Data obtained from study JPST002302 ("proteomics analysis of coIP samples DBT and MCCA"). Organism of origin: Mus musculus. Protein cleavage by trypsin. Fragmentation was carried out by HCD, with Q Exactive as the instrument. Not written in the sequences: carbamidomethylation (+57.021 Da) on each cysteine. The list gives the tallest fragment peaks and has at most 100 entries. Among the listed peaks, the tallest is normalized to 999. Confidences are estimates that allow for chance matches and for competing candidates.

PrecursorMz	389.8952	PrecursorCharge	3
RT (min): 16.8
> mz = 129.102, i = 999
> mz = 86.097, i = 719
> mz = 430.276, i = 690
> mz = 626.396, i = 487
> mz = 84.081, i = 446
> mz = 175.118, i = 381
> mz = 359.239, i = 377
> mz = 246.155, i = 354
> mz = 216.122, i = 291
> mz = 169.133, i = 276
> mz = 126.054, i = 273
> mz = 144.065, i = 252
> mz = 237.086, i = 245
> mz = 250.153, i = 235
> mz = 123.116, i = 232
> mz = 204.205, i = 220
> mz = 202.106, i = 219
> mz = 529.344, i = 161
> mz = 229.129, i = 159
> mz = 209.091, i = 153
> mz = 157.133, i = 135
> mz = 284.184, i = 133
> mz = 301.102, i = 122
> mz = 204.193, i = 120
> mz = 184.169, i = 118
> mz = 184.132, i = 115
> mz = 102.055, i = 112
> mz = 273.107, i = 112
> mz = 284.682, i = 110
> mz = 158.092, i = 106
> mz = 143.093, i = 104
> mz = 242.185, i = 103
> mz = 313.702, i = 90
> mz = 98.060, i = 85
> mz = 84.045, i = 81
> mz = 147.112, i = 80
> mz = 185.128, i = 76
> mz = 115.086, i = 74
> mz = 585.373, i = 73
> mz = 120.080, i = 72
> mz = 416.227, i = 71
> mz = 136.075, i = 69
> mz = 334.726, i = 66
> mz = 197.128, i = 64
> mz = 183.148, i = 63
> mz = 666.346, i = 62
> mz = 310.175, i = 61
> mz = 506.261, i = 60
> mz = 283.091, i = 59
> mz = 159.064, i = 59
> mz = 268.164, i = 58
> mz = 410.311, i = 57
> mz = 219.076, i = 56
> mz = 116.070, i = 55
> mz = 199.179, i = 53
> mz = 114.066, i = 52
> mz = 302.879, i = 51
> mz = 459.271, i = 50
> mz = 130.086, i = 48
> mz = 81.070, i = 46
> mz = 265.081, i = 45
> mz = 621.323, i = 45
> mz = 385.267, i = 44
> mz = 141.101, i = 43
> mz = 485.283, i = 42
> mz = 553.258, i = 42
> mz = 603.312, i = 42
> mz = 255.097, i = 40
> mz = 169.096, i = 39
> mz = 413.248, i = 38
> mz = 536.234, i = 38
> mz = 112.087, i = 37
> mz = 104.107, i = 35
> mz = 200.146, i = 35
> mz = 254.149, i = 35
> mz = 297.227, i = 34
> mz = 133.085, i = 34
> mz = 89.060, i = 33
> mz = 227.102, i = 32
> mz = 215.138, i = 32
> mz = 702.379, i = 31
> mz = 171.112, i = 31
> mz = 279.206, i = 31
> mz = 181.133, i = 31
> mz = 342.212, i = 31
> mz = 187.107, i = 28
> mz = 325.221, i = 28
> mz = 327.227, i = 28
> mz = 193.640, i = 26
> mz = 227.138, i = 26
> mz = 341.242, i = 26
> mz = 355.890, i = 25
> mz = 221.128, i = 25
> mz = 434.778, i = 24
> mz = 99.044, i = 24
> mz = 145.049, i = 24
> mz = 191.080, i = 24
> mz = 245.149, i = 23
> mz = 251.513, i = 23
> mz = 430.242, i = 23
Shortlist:
  [+42.0106]-EELKPVALAR (confidence 85%)
Modified residues: acetylation on the N-terminus
Elemental formula: C52H90N14O16
Bond coverage: 7 of 9
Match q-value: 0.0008
From protein: Lipoamide acyltransferase component of branched-chain alpha-keto acid dehydrogenase complex, mitochondrial (Dbt, P53395)
Organism: Mus musculus
Measured neutral mass: 1166.664 Da
Residues whose order the peaks leave open: E1-E2, L3-K4
Assigned peaks: 84.045 E-H2O immonium; 84.081 K-NH3 immonium; 86.097 L/I immonium; 102.055 E immonium; 112.087 R-NH3 immonium; 144.065 a1; 158.092 y1-NH3; 175.118 y1; 229.129 y2-NH3; 246.155 y2; 268.164 int. PVA; 273.107 a2; 283.091 b2-H2O; 301.102 b2; 313.702 y6^2; 325.221 int. KPV; 342.212 y3-NH3; 359.239 y3; 413.248 y4-NH3; 430.276 y4; 529.344 y5; 621.323 b5-H2O; 626.396 y6